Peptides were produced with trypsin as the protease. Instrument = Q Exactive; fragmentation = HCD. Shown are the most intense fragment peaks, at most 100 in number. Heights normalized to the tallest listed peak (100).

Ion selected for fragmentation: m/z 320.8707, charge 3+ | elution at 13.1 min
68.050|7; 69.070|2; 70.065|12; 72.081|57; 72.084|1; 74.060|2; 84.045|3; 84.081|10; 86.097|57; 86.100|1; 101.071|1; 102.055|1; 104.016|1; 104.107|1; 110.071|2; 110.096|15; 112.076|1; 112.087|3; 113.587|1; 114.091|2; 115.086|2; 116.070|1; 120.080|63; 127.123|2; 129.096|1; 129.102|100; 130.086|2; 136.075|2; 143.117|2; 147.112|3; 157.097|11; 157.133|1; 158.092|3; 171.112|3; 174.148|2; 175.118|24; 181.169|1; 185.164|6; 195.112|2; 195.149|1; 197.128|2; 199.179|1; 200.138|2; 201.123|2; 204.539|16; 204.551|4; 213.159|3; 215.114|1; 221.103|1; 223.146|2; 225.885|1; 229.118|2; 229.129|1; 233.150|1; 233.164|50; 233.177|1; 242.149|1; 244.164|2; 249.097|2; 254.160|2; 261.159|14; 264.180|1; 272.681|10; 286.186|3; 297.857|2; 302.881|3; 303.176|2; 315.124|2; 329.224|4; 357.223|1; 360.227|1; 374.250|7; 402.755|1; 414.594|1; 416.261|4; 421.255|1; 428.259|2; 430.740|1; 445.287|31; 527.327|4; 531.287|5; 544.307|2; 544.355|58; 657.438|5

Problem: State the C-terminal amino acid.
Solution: R = arginine.

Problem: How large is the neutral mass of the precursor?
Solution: The m/z less the proton mass (1.00728), all multiplied by 3, is 959.590 Da.

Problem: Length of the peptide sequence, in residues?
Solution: Length: 9 residues.

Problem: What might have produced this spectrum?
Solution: GVFIVAAKR (99%)

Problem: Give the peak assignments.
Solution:
- 72.08: imm. V
- 84.08: imm. K-NH3
- 86.10: imm. L/I
- 112.09: imm. R-NH3
- 120.08: imm. F
- 129.10: a2
- 143.12: int VA-CO
- 157.10: b2
- 158.09: y1-NH3
- 171.11: int VA
- 175.12: y1
- 185.16: int IV-CO
- 200.14: int AK
- 213.16: int IV
- 223.15: y4 2+
- 233.16: int FI-CO
- 242.15: int VAA
- 261.16: int FI
- 272.68: y5 2+
- 286.19: y2-NH3
- 329.22: y6 2+
- 357.22: y3-NH3
- 360.23: int VFI
- 374.25: y3
- 402.76: y7 2+
- 428.26: y4-NH3
- 445.29: y4
- 527.33: y5-NH3
- 544.36: y5
- 657.44: y6

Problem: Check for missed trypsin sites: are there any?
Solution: The count is 1, after K8.

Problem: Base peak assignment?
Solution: The ion a2 accounts for m/z 129.102: the first 2 residues (GV), charge 1+, minus CO.